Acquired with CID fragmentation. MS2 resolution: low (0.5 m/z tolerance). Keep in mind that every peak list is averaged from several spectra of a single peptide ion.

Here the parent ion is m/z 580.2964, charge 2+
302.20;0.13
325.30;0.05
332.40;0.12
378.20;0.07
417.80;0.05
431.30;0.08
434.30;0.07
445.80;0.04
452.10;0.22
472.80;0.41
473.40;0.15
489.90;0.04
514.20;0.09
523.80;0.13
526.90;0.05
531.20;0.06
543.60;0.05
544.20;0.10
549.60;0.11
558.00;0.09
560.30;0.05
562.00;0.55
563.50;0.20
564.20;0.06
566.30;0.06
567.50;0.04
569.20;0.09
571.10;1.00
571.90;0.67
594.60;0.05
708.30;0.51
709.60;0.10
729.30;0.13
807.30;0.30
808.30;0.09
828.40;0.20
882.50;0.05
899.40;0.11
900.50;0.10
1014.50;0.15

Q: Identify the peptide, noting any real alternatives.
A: GGTHVNYVANK (very high, 99%)

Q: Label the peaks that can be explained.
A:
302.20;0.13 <?>
325.30;0.05 <a4>
332.40;0.12 <y3>
378.20;0.07 <?>
417.80;0.05 <?>
431.30;0.08 <y4>
434.30;0.07 <b5-H2O>
445.80;0.04 <?>
452.10;0.22 <b5>
472.80;0.41 <y8++>
473.40;0.15 <?>
489.90;0.04 <?>
514.20;0.09 <?>
523.80;0.13 <?>
526.90;0.05 <?>
531.20;0.06 <?>
543.60;0.05 <?>
544.20;0.10 <?>
549.60;0.11 <?>
558.00;0.09 <?>
560.30;0.05 <?>
562.00;0.55 <?>
563.50;0.20 <?>
564.20;0.06 <?>
566.30;0.06 <b6>
567.50;0.04 <?>
569.20;0.09 <?>
571.10;1.00 <parent-H2O++>
571.90;0.67 <?>
594.60;0.05 <?>
708.30;0.51 <y6>
709.60;0.10 <?>
729.30;0.13 <b7>
807.30;0.30 <y7>
808.30;0.09 <y7 iso1>
828.40;0.20 <b8>
882.50;0.05 <b9-NH3>
899.40;0.11 <b9>
900.50;0.10 <?>
1014.50;0.15 <?>